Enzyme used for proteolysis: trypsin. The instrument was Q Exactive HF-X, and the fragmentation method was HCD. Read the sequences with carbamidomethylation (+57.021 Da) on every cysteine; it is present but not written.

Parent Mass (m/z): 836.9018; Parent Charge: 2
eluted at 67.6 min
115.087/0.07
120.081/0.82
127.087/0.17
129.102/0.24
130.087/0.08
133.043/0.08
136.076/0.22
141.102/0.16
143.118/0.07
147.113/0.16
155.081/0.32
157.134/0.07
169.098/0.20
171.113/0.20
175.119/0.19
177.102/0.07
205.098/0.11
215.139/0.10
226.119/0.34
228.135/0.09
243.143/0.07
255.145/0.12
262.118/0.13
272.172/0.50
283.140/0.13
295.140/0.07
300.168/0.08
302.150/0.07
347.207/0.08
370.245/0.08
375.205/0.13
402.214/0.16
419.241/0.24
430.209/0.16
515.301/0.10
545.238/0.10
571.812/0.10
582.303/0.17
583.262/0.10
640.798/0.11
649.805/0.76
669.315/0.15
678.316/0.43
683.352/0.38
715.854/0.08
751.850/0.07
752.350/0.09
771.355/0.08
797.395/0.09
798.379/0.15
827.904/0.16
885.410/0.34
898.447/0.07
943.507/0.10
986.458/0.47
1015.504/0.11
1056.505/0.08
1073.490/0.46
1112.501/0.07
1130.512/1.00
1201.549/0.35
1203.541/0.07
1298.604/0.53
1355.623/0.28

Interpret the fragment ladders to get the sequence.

The precursor ion (m/z 836.9018, charge 2+) has a neutral mass of 1671.789 Da.

From a start of water plus a proton (19.018), the y ions read from the C-terminal end:
y1 175.119: +156.101 = R
y2 272.172: +97.053 = P
y3 419.241: +147.069 = F
y4 582.303: +163.062 = Y
y5 683.352: +101.049 = T
y6 798.379: +115.027 = D
y7 885.410: +87.031 = S
y8 986.458: +101.048 = T
y9 1073.490: +87.032 = S
y10 1130.512: +57.022 = G
y11 1201.549: +71.037 = A
y12 1298.604: +97.055 = P
y13 1355.623: +57.019 = G
Gap from the last y ion to MH+: 317.17 = an unresolved gap

b series, N-terminal residue first, counted from a proton (1.007):
b2 171.113: +170.106 = a gap that may be A + V, or G + L/I (this step gives no order)
b4 375.205: +204.092 = a gap that may be F + G (this step gives no order)

Given the precursor mass, the b ion at 171.113 and the y ion at 1355.623 break bonds that are 147.07 apart: F

Partial sequence: [170.106 Da]FGPAGSTSDTYFPR.

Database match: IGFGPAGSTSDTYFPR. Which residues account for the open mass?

Gap 170.106 -> IG (170.106)
Total: 1671.789 Da calculated, 1671.789 Da from the precursor.

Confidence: high
Peak identities:
- 120.08: immonium F
- 127.09: internal GP-CO
- 136.08: immonium Y
- 141.10: internal PA-CO
- 143.12: a2
- 155.08: internal GP
- 169.10: internal PA
- 171.11: b2
- 175.12: y1
- 177.10: internal GF-CO
- 205.10: internal GF
- 226.12: internal GPA
- 255.15: y2-NH3
- 262.12: internal GFG
- 272.17: y2
- 283.14: internal GPAG
- 300.17: b3-H2O
- 302.15: internal FGP
- 347.21: a4
- 375.21: b4
- 402.21: y3-NH3
- 419.24: y3
- 582.30: y4
- 640.80: y12-H2O++
- 649.81: y12++
- 669.32: y13-H2O++
- 678.32: y13++
- 683.35: y5
- 751.85: y14++
- 752.35: y14++ iso1
- 771.36: y15-H2O++
- 798.38: y6
- 827.90: parent-H2O++
- 885.41: y7
- 986.46: y8
- 1073.49: y9
- 1112.50: y10-H2O
- 1130.51: y10
- 1201.55: y11
- 1298.60: y12
- 1355.62: y13